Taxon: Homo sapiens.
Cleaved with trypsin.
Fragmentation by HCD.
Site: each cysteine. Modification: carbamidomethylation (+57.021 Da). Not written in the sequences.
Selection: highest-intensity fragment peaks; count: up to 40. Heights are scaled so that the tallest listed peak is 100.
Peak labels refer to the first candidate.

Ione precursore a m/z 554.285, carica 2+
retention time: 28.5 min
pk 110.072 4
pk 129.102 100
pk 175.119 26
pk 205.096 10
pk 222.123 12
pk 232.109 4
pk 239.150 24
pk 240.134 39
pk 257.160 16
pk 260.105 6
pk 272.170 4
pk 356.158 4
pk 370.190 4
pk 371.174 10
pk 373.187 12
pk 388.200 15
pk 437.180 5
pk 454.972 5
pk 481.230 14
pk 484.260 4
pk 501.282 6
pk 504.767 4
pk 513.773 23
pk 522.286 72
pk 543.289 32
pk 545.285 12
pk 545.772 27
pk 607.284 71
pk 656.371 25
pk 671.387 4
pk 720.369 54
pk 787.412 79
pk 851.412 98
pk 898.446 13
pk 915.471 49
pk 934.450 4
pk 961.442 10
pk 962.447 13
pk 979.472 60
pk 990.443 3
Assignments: y1 = 175.119, internal QM-CO = 232.109, b2-H2O = 239.150, b2-NH3 = 240.134, b2 = 257.160, internal QM = 260.105, b3-H2O = 370.190, b3-NH3 = 371.174, internal QML = 373.187, b3 = 388.200, y3 = 437.180, y8-H2O 2+ = 481.230, b4-NH3 = 484.260, b4 = 501.282, precursor-CH4SO 2+ = 522.286, y5-CH4SO = 543.289, precursor-H2O 2+ = 545.285, precursor-NH3 2+ = 545.772, y5 = 607.284, y6-CH4SO = 656.371, b6 = 671.387, y6 = 720.369, y7-CH4SO = 787.412, y7 = 851.412, y8-CH4SO = 915.471, y8-NH3 = 962.447, y8 = 979.472
Proposed peptide: KQMLGIM(ox)DR (confidence 0.99)
Modifications: oxidation on M7; Calculated monoisotopic mass: 1106.5576 Da; Species: Homo sapiens; Precursor neutral mass: 1106.555 Da; Order not shown by the fragments: G5-I6, M7-D8